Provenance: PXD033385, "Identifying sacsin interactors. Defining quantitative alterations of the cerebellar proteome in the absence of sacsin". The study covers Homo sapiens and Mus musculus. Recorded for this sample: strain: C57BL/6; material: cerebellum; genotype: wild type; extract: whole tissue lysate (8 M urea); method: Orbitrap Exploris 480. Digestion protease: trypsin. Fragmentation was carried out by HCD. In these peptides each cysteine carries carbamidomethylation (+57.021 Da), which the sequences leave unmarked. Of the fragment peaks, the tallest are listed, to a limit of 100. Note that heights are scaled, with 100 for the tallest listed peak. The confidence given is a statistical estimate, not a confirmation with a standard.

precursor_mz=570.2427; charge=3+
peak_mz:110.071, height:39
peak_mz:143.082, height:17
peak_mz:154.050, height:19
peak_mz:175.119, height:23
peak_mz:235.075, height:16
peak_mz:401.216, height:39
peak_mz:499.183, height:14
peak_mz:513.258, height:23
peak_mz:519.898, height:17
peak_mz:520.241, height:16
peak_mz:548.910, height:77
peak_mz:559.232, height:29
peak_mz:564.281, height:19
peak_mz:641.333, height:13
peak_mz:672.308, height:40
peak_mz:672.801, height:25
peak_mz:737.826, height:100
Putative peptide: SM[+15.9949]MGDREGQHYPER (prob. 90%)
Calculated monoisotopic mass: 1707.7093 Da
Intensity explained: 67%
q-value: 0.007
Taxon: Mus musculus
Ion assignments: y1 at 175.12, y3 at 401.22, y4 at 564.28, y11++ at 672.31, y12++ at 737.83, b2 at 235.08, precursor-CH4SO+++ at 548.91, H immonium at 110.07